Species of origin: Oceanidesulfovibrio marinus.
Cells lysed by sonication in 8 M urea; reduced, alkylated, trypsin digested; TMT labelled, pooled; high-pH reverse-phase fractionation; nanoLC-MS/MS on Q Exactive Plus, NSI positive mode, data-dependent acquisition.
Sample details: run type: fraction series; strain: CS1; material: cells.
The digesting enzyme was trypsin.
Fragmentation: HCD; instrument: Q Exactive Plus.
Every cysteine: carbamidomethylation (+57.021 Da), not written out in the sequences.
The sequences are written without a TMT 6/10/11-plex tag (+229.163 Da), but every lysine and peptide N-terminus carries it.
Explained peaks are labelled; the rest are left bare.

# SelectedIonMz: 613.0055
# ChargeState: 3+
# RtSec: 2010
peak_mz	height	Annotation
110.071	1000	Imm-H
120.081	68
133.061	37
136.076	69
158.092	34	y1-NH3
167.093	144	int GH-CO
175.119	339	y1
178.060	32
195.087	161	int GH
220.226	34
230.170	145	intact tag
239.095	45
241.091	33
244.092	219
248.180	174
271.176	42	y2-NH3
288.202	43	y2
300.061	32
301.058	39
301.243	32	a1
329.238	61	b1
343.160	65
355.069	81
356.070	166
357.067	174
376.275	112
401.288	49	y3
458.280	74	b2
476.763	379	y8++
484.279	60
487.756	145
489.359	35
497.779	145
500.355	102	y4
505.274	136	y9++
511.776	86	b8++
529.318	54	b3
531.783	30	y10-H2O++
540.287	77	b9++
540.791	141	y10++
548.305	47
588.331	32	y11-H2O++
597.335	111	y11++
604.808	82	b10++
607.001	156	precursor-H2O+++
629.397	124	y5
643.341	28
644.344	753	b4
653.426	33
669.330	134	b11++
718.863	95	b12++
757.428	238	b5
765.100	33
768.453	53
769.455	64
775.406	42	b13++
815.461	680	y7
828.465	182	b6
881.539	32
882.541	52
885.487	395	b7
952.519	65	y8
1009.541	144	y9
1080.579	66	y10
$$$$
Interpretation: VEADIAGHGQ(deam)EVLIR (0.99)
Mods: deamidation on Q10; Matched intensity: 75%; Bond coverage: 14 of 14; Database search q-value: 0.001; Species: Equus caballus; Observed mass: 1835.995 Da; Stretches of unproven order: none